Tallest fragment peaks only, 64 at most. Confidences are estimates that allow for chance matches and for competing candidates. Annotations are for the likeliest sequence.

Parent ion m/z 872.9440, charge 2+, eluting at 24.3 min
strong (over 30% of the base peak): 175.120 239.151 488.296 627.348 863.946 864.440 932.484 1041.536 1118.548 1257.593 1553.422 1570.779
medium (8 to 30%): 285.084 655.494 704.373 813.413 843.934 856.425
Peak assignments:
175.120	y1
488.296	y3
704.373	y5
932.484	y7
1118.548	y9
627.348	b5
813.413	b7
1257.593	b11
1570.779	b13
239.151	b2-NH3
863.946	p-H2O++
864.440	p-NH3++
Interpretation: VRELEGEVESEQK[+57.0215]R
Confidence: about even

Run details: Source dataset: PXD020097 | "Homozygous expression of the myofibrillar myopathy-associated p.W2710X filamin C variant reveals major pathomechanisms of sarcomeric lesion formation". The sample derives from Mus musculus. The sample: material: soleus muscle fiber sarcoplasm, laser-microdissected; extract: tryptic digest. Protease for the digest: trypsin. Run on Q Exactive.